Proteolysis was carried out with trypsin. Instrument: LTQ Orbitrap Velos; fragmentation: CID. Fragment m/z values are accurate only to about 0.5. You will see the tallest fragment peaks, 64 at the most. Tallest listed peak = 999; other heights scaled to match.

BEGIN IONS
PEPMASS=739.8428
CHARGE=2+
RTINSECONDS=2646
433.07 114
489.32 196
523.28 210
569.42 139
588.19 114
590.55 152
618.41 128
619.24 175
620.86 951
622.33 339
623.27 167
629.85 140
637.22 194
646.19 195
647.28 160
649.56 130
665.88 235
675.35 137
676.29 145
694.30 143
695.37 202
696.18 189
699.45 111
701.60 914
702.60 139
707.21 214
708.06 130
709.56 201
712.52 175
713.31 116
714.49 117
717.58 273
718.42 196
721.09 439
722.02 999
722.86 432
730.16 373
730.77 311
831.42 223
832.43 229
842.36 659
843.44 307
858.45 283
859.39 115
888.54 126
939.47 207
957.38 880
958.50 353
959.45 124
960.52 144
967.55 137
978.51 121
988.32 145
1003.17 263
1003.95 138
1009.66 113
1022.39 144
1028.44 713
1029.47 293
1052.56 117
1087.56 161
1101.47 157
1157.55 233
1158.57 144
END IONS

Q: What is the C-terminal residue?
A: Lysine, written K.

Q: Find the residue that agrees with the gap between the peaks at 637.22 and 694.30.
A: Between the peaks lies a gap of 57.08, matching glycine (G), for which the residue mass is 57.02.

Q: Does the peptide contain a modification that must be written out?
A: Negative.

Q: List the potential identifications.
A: YGTEADGYVNYVK
Confidence: 0.99

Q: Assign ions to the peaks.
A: 433.07: b4-H2O; 523.28: y4; 619.24: b6-H2O; 622.33: y5; 623.27: y5 M+1; 629.85: y11²⁺; 637.22: b6; 676.29: b7-H2O; 694.30: b7; 730.77: prec-H2O²⁺; 842.36: y7; 843.44: y7 M+1; 957.38: y8; 958.50: y8 M+1; 1028.44: y9; 1029.47: y9 M+1; 1157.55: y10; 1158.57: y10 M+1

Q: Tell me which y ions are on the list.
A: y4, y5, y7, y8, y9, y10 and y11.

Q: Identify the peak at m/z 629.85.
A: The peak at m/z 629.85 is the ion y11²⁺, which here means the last 11 residues (TEADGYVNYVK), charge 2+.

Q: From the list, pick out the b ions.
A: b6 and b7.

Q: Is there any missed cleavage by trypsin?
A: Missed cleavages: none.